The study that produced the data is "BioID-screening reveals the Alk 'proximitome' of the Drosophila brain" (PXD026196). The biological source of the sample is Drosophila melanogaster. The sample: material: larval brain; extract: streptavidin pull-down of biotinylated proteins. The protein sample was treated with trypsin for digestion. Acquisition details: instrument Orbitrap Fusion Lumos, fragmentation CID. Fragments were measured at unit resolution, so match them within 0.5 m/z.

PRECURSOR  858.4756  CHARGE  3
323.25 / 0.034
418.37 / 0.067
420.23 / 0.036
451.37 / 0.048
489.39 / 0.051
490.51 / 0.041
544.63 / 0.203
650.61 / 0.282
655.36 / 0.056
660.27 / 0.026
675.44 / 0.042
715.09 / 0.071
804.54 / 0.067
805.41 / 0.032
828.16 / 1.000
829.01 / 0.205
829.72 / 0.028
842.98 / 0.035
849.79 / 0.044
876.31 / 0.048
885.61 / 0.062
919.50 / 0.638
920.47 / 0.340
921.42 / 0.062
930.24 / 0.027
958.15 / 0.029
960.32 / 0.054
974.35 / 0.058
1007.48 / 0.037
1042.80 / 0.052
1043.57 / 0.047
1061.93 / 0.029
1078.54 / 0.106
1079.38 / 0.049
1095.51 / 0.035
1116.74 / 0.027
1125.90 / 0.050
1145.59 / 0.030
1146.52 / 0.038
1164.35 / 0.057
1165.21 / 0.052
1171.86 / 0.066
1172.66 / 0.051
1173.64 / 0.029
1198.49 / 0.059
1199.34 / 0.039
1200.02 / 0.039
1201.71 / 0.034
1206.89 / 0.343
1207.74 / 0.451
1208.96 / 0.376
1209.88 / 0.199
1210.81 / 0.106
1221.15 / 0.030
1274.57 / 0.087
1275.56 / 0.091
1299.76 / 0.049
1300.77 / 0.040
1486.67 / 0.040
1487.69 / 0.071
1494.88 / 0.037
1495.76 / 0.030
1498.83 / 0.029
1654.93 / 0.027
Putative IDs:
- [TMTpro]-IAWEDPEEPDK[TMTpro]GFK[TMTpro]: 0.99
Modified residues: a TMTpro tag on the N-terminus, a TMTpro tag on K11 and a TMTpro tag on K14
Formula: C100[13C]21H184N20[15N]6O34
Monoisotopic mass: 2572.3995 Da
Intensity explained: 50%
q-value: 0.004
From protein: Acetyl-CoA carboxylase, isoform A (Acc, A1Z784)
Location: 1867-1880
Annotated peaks:
m/z 451.37: y_1
m/z 655.36: y_3
m/z 544.63: y_4 2+
m/z 1299.76: y_6
m/z 650.61: y_6 2+
m/z 715.09: y_7 2+
m/z 1654.93: y_9
m/z 828.16: y_9 2+
m/z 885.61: y_10 2+
m/z 1078.54: y_13 2+
m/z 418.37: b_1
m/z 489.39: b_2
m/z 675.44: b_3
m/z 804.54: b_4
m/z 919.50: b_5
m/z 1145.59: b_7
m/z 1274.57: b_8
m/z 1486.67: b_10
m/z 805.41: b_4 iso1
m/z 920.47: b_5 iso1
m/z 1300.77: y_6 iso1